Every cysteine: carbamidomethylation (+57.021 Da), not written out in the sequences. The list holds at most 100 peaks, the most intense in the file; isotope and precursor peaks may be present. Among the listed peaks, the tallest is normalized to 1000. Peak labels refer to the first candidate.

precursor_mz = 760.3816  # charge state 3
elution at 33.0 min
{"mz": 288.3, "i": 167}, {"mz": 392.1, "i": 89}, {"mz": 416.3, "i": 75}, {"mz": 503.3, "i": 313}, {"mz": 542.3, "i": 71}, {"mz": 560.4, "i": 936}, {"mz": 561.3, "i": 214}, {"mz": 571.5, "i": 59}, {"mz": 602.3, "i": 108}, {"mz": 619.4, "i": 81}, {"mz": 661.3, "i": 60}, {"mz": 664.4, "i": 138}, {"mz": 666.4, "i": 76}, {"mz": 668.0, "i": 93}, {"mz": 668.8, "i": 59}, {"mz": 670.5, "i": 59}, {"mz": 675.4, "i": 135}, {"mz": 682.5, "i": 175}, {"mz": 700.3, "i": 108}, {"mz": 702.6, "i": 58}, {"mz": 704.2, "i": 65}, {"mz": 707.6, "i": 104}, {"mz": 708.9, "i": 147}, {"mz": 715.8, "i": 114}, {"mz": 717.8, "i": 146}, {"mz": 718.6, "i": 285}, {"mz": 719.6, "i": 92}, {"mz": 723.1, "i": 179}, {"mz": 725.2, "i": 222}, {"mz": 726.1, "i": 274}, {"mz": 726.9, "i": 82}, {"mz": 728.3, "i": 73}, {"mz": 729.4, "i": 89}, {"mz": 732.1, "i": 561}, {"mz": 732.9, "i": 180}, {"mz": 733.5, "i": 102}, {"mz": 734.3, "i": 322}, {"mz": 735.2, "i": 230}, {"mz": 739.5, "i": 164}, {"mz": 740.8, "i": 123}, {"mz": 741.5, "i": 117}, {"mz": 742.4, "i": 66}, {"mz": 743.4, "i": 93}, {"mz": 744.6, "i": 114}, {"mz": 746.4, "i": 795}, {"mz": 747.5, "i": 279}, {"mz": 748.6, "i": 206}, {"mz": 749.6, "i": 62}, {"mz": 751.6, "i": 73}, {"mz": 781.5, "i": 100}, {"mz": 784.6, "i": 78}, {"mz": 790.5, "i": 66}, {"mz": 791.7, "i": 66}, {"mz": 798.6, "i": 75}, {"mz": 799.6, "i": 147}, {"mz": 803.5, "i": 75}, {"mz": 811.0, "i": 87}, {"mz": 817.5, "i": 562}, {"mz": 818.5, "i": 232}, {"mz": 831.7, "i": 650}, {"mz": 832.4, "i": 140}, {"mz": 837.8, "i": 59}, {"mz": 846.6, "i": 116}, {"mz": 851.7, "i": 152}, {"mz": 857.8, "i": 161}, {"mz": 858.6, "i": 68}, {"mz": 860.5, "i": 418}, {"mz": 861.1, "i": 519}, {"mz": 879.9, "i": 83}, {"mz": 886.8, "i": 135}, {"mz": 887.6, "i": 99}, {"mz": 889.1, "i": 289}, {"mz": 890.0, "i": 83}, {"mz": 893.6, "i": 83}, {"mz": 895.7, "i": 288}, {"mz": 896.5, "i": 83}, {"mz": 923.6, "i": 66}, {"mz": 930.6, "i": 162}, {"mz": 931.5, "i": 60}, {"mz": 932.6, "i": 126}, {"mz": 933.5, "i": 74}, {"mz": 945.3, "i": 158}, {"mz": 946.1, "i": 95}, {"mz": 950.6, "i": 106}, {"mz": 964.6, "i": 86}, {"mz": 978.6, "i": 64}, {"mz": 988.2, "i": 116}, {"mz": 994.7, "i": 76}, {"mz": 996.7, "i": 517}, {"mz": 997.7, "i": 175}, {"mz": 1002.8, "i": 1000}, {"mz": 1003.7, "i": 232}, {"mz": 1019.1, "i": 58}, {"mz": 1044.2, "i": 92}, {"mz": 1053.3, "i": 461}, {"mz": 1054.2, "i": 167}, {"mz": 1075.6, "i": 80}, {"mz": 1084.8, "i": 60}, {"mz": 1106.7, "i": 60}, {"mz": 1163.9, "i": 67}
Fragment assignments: 288.3 y2, 416.3 y3, 503.3 y4, 560.4 y5, 746.4 y6, 817.5 y7, 930.6 y8, 790.5 y14++, 1075.6 y19++, 700.3 b6, 675.4 b12++, 732.1 b13++, 860.5 b15++, 932.6 b17++, 996.7 b18++, 1053.3 b19++, 542.3 y5-H2O, 728.3 y6-H2O, 729.4 y6-NH3, 666.4 b12-H2O++, 923.6 b17-H2O++, 781.5 b7-H2O or y14-H2O++, 561.3 y5 M+1, 747.5 y6 M+1, 818.5 y7 M+1, 931.5 y8 M+1
Top candidate: EKLDDVVGDYSQIAWGSQIR, probability 99%
Precursor error: -0.0 ppm | Protein: Peptide chain release factor 2 (prfB, A0ABT5UNG9) | Observed mass: 2278.123 Da

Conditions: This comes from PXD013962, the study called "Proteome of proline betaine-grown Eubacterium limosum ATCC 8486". Taxonomy: Eubacterium limosum. Anaerobic cultures harvested at OD600 0.45; cryogrinding, RIPA and urea/thiourea lysis, TCA precipitation, trypsin digestion; 2D LC (high-pH C18, 8 fractions, then low-pH C18) on Orbitrap Fusion with CID/ETD ion-trap MS2. Recorded for this sample: strain: ATCC 8486; material: cells; medium: defined medium with 50 mM proline betaine; treatment: growth substrate proline betaine. Protein cleavage by trypsin. The instrument was Orbitrap Fusion. Low-resolution MS/MS; allow 0.5 m/z on fragment masses.